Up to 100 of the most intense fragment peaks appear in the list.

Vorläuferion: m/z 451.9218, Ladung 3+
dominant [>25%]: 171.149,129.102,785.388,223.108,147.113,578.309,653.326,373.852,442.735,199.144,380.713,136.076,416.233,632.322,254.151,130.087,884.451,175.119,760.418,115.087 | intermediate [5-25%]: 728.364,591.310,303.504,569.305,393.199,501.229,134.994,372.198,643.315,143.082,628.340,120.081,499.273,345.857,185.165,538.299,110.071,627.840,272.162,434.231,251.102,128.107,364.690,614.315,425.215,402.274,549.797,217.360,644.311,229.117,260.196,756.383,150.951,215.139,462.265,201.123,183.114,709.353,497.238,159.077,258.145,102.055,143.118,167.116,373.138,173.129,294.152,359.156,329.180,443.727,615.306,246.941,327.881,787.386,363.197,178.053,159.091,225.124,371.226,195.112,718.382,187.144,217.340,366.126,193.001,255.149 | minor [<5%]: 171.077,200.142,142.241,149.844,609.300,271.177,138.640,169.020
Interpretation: VVGTIVGHEVTSR (high, 99%)
Modifications: none | Molecular formula: C58H100N18O19 | Error: +1.7 ppm | Source protein: Glutamate synthase large subunit (gltB, A0ABT6TBD1) | Position in protein: 1272-1284 | Stretches of unproven order: T11-S12
Peak identities: 102.055 -> immonium E, 110.071 -> immonium H, 171.149 -> a2, 175.119 -> y1, 199.144 -> b2, 254.151 -> int(GTI-H2O), 258.145 -> int(VGT), 272.162 -> int(GTI), 363.197 -> y3, 364.690 -> y6^2+, 371.226 -> int(VGTI), 393.199 -> y7^2+, 442.735 -> y8^2+, 462.265 -> y4, 499.273 -> y9^2+, 549.797 -> y10^2+, 569.305 -> y11-H2O^2+, 578.309 -> y11^2+, 591.310 -> y5, 627.840 -> y12^2+, 628.340 -> y12^2+ iso1, 728.364 -> y6, 785.388 -> y7, 884.451 -> y8

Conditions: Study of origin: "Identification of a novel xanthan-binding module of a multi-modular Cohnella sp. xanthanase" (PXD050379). organism=Cohnella sp. The sample: strain: 56 VKM B-36720; genome: JAZDQE000000000; material: culture supernatant (secretome); extract: in-gel tryptic digest. Digestion protease: trypsin. The fragmentation method was HCD, and the measurements were made on Q Exactive HF.